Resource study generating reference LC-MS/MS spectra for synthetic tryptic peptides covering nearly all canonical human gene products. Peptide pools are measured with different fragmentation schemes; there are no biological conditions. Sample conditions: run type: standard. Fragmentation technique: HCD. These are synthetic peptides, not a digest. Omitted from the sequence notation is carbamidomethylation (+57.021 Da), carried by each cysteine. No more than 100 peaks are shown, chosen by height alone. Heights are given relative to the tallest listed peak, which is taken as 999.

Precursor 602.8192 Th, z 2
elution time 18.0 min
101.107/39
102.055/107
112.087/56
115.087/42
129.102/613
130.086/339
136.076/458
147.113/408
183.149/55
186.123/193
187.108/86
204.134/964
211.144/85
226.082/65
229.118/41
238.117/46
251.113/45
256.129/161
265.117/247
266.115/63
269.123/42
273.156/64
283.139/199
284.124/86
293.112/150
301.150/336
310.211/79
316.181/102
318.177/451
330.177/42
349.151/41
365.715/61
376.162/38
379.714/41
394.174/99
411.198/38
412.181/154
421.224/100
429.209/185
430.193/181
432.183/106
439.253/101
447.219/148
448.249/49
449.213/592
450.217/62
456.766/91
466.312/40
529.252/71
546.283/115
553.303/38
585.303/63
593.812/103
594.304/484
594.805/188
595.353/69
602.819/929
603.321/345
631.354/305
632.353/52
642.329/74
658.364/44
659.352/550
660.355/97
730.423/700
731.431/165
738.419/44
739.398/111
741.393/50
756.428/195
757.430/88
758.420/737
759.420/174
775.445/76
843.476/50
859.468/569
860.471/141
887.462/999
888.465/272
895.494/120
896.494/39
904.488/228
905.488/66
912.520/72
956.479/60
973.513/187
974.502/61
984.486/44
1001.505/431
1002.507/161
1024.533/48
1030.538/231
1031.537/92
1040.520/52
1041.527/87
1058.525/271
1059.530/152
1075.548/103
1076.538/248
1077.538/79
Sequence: YERPLVENGK
Confidence: secure
Competing matches: -
Chemical formula: C53H85N15O17
Calculated monoisotopic mass: 1203.6248 Da
Mass error: -0.8 ppm
Neutral mass: 1203.624 Da
Stretches of unproven order: Y1-E2, P4-L5
Fragment annotation:
887.462,b7
204.134,y2
602.819,precursor(2+)
758.420,b6
730.423,a6
129.102,y1-H2O
449.213,b3
859.468,a7
659.352,b5
594.304,precursor-NH3(2+)
136.076,immonium Y
318.177,y3
1001.505,b8
147.113,y1
603.321,precursor(2+)+i
130.086,y1-NH3
301.150,y3-NH3
631.354,a5
888.465,b7+i
1058.525,b9
265.117,a2
1030.538,a9
756.428,y7
186.123,y2-H2O
594.805,precursor-NH3(2+)+i
973.513,a8
429.209,y4-H2O
430.193,y4-NH3
759.420,b6+i
731.431,a6+i
1002.507,b8+i
1059.530,b9+i
293.112,b2
447.219,y4
860.471,a7+i
895.494,y8-NH3
546.283,y5
739.398,y7-NH3
102.055,immonium E
432.183,b3-NH3
593.812,precursor-H2O(2+)
439.253,int(PLVE)
421.224,a3
660.355,b5+i
1031.537,a9+i
456.766,y8(2+)
757.430,y7+i
187.108,y2-NH3
211.144,int(PL)
310.211,int(PLV)
642.329,b5-NH3
912.520,y8
450.217,b3+i
112.087,immonium R-NH3
183.149,int(PL-CO)
1040.520,b9-H2O
632.353,a5+i
741.393,b6-NH3
448.249,y8-NH3(2+)
1024.533,y9-NH3
984.486,b8-NH3
738.419,y7-H2O
330.177,b5(2+)
379.714,b6(2+)
229.118,int(VE)
466.312,int(RPLV)
896.494,y8-NH3+i
101.107,immonium K